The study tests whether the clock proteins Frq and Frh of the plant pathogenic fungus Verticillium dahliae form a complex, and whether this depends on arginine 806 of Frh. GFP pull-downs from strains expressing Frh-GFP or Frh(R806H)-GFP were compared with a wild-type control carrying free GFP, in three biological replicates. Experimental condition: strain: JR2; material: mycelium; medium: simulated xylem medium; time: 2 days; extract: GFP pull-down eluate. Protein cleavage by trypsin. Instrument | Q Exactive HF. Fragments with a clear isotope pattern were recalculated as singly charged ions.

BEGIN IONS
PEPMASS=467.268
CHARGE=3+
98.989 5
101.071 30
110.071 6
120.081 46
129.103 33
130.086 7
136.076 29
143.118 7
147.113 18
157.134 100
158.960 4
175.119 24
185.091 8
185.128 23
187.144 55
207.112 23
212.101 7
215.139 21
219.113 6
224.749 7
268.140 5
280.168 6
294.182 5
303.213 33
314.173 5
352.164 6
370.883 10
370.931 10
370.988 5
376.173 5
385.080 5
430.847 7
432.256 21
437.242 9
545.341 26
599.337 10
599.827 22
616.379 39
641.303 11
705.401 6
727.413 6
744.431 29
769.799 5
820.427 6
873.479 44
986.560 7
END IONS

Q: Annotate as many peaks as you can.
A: 175.119 = y1 +R | 303.213 = y2 +K | 432.256 = y3 +E | 545.341 = y4 +I | 616.379 = y5 +A | 744.431 = y6 +Q | 873.479 = y7 +E | 437.242 = y7²⁺ | 986.560 = y8 +I | 185.128 = b2 +AL | 727.413 = y6-NH3 | 599.337 = y10-H2O²⁺ | 599.827 = y10-NH3²⁺ | 157.134 = a2 | 187.144 = TI-CO internal | 215.139 = TI internal | 101.071 = immonium Q

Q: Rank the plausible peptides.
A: ALQTIEQAIEKR, firm